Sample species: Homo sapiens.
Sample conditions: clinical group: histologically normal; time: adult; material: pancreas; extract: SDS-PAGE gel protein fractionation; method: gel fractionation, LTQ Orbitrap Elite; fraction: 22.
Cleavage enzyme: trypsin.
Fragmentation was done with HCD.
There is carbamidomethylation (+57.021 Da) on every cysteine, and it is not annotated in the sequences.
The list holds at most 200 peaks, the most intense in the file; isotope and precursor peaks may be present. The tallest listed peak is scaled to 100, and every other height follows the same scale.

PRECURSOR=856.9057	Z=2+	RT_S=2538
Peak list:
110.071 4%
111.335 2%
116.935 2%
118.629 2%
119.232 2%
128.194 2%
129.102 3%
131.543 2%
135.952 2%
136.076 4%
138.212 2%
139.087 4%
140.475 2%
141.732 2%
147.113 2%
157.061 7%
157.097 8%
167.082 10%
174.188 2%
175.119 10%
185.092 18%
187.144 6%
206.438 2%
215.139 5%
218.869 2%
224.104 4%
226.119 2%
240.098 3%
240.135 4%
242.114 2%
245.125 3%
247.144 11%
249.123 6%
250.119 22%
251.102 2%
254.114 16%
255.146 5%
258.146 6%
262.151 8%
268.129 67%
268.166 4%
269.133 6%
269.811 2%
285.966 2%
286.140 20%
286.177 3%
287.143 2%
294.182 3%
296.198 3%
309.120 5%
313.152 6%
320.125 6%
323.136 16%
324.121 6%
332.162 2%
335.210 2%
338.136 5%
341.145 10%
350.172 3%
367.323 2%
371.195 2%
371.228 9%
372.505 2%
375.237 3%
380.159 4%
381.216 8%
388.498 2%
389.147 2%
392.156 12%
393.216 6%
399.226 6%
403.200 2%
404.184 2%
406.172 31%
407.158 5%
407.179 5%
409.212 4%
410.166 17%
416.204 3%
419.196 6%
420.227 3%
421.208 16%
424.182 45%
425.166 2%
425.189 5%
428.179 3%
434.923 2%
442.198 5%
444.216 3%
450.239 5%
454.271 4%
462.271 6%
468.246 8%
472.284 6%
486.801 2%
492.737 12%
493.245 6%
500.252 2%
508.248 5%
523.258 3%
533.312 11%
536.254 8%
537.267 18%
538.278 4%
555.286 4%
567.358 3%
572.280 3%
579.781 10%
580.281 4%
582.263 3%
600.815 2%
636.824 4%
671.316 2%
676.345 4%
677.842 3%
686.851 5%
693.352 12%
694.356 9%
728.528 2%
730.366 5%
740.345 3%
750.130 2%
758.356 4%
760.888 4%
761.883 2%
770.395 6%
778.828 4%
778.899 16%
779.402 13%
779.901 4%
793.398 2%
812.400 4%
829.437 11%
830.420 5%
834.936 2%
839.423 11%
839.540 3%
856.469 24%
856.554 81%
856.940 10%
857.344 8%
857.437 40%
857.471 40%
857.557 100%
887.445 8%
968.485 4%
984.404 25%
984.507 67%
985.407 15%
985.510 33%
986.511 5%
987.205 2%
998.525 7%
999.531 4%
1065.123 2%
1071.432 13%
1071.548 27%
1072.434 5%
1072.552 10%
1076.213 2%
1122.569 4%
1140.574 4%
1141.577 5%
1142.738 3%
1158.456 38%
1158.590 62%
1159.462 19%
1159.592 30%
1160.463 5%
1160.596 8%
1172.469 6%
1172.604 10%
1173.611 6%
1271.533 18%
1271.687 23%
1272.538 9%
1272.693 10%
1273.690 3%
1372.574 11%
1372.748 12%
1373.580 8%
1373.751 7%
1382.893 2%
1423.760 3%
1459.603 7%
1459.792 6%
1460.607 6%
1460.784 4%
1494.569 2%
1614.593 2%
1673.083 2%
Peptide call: [Acetyl]-NPSTISSPGHCASLSR
Certainty: 99%
Runners-up: none in contention
Modifications: acetylation on the N-terminus | Monoisotopic mass: 1711.7948 Da | Error: +1.2 ppm | Protein match: Regenerating islet-derived protein 3-alpha (REG3A, Q06141)
Annotation: 110.07: immonium H | 157.06: b1 | 175.12: y1 | 224.10: int(SPG-H2O) | 226.12: a2 | 242.11: int(SPG) | 245.13: y2-NH3 | 254.11: b2 | 262.15: y2 | 268.13: int(PST-H2O) | 269.13: int(PST-H2O) M+1 | 286.14: int(PST) | 287.14: int(PST) M+1 | 313.15: a3 | 323.14: b3-H2O | 324.12: b3-NH3 | 341.15: b3 | 375.24: y3 | 399.23: int(PSTI) | 424.18: b4-H2O | 425.17: b4-NH3 | 425.19: b4-H2O M+1 | 442.20: b4 | 444.22: y8++ | 462.27: y4 | 492.74: y9++ | 533.31: y5 | 536.25: y10++ | 537.27: b5-H2O | 555.29: b5 | 579.78: y11++ | 580.28: y11++ M+1 | 677.84: y13-H2O++ | 686.85: y13++ | 730.37: y14++ | 812.40: y7-H2O